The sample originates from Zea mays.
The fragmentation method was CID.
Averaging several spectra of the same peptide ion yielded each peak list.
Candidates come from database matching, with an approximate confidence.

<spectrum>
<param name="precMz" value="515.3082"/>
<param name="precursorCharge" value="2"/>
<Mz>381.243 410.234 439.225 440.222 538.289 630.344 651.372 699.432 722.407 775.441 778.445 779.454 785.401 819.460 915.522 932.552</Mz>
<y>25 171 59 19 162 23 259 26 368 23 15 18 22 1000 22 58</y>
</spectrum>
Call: PLPALVTYR - 0.99
Modified residues: none; Explained intensity: 92%; Bonds covered: 5 of 8; Order not shown by the fragments: P1-L2, T7-R9
Fragment annotation: 439.23 [y3] | 538.29 [y4] | 651.37 [y5] | 722.41 [y6] | 819.46 [y7] | 410.23 [y7²⁺] | 915.52 [y8-NH3] | 381.24 [PALV internal] | 440.22 [y3+i]